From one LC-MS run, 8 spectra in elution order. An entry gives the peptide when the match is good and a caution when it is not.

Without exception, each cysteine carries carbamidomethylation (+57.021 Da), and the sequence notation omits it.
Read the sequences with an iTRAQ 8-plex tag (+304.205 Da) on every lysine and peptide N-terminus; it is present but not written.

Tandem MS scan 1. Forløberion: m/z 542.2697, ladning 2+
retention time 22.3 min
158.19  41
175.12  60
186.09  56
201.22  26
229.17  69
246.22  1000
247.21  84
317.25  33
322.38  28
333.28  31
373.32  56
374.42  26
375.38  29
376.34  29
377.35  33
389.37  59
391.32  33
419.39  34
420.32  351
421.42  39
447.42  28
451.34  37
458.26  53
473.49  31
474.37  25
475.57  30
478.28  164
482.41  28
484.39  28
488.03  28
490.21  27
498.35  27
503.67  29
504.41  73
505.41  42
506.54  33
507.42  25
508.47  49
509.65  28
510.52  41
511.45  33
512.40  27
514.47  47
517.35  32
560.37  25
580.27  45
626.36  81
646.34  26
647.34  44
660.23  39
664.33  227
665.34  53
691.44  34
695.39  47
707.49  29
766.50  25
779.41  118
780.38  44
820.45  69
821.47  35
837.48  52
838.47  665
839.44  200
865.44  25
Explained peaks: nothing assigned
Leading candidate: no reliable match
Precursor neutral mass: 1082.525 Da

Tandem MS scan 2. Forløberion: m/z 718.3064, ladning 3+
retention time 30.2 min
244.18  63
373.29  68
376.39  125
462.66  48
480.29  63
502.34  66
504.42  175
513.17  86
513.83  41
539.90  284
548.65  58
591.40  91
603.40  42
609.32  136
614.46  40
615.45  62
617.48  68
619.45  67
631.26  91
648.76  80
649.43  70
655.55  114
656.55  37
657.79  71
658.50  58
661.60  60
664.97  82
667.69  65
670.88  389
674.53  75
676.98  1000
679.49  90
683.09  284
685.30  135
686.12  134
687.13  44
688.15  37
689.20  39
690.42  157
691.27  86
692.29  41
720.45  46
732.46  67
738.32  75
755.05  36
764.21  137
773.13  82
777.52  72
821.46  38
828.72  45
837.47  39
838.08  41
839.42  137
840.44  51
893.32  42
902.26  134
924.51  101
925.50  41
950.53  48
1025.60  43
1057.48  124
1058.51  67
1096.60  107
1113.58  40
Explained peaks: nothing assigned
Leading candidate: unidentified
Precursor neutral mass: 2151.897 Da

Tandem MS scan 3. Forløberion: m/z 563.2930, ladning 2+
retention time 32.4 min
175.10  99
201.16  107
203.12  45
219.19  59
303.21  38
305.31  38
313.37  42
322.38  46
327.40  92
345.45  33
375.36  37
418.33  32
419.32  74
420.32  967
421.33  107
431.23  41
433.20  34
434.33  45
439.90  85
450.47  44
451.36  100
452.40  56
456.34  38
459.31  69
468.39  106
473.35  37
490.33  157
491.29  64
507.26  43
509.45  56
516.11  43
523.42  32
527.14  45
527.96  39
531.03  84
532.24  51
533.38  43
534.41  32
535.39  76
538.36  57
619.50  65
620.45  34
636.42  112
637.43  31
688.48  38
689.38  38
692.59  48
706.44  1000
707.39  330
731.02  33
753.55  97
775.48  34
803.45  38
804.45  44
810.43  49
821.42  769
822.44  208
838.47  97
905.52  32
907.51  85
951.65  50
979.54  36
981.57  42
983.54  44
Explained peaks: 175.10: y_1 +R, 419.32: y_3 +ML, 490.33: y_4 +A, 706.44: y_6 +SE, 420.32: b_1 +D, 507.26: b_2 +S, 636.42: b_3 +E, 838.47: b_5 +AM, 951.65: b_6 +L, 473.35: y_4-NH3, 688.48: y_6-H2O, 810.43: a_5, 421.33: b_1 isotope, 491.29: y_4 isotope, 637.43: b_3 isotope
Leading candidate: DSEAMLR
How sure: 85%
Other possibilities: another sequence or form, probability 15%
Explained intensity: 44%
Precursor neutral mass: 1124.571 Da

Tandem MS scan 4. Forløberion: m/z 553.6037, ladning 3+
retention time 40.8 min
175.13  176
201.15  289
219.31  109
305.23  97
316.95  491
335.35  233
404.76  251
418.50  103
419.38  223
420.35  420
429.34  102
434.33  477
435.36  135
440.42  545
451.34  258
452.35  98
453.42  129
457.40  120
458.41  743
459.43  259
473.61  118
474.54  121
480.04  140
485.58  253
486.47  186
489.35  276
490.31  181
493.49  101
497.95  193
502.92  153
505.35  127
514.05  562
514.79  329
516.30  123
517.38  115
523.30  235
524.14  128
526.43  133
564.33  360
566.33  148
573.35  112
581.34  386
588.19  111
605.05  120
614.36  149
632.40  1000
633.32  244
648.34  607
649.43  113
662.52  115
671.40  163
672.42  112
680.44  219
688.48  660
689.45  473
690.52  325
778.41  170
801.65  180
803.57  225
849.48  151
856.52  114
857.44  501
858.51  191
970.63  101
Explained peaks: nothing assigned
Leading candidate: no reliable match
Precursor neutral mass: 1657.789 Da

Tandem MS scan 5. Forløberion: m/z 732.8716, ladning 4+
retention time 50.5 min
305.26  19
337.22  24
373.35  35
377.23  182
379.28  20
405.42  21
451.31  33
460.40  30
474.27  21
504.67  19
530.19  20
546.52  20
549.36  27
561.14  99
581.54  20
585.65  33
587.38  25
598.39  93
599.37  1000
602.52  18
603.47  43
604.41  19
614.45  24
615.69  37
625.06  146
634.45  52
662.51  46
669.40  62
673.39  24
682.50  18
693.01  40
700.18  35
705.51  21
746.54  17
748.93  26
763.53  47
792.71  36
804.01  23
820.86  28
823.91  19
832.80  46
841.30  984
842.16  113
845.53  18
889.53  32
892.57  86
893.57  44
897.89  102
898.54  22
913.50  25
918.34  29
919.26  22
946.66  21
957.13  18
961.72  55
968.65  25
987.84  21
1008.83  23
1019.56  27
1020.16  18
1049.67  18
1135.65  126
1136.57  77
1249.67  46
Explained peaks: nothing assigned
Leading candidate: no peptide assigned
Precursor neutral mass: 2927.457 Da

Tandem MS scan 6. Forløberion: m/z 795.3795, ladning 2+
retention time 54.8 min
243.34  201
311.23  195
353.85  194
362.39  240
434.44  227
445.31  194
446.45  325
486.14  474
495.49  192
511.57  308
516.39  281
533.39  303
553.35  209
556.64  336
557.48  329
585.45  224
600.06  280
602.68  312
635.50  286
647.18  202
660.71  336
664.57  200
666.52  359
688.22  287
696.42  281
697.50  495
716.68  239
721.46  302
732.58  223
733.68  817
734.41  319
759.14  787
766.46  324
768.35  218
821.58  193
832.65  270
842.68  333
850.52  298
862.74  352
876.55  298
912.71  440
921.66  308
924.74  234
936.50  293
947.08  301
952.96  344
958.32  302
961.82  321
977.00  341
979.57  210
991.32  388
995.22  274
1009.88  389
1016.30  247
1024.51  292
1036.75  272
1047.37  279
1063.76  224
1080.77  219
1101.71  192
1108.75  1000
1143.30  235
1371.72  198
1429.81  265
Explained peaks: nothing assigned
Leading candidate: unidentified
Precursor neutral mass: 1588.744 Da

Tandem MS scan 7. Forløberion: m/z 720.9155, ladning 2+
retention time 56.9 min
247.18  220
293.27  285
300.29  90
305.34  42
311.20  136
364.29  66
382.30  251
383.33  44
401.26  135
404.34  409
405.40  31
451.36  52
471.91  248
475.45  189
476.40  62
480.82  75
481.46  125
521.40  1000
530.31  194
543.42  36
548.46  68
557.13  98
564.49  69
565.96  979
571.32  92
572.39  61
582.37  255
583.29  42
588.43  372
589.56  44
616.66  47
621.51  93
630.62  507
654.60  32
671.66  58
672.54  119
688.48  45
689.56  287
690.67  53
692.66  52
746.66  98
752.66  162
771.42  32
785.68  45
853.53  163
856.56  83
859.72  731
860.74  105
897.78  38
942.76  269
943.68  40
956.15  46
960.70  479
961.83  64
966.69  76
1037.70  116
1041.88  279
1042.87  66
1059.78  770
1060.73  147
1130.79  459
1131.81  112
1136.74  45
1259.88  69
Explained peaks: nothing assigned
Leading candidate: unidentified
Precursor neutral mass: 1439.816 Da

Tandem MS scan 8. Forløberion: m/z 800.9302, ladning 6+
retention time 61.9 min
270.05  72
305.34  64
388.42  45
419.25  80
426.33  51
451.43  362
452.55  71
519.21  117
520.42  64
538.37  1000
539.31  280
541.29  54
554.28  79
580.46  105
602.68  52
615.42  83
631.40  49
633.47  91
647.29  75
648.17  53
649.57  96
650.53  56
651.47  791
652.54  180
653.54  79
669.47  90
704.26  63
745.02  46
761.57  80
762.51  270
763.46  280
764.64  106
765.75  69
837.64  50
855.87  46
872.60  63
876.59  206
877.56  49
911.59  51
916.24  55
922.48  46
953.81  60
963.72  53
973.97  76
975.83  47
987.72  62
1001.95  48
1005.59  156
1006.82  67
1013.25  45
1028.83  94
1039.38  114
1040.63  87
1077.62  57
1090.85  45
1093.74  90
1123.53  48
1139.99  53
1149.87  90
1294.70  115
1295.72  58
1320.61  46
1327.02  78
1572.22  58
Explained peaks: 451.43: y_1 +K, 987.72: y_6, 872.60: y_21+++, 1077.62: b_4, 1093.74: b_14++, 669.47: y_3-H2O, 1149.87: y_18-H2O++, 963.72: b_3-NH3, 452.55: y_1 isotope
Leading candidate: SKRPLLPHDEDSSDDIAVGLTCQHISYAVSVNHVK
How sure: 90%
Explained intensity: 13%
Precursor neutral mass: 4799.538 Da

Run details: Species of origin: Rattus rattus. Experimental condition: material: INS-1E insulinoma cells; strain: INS-1E. The digestion used trypsin. The mass spectrometer used was LTQ Orbitrap Velos, with CID as the fragmentation method. Fragment m/z values are accurate only to about 0.5.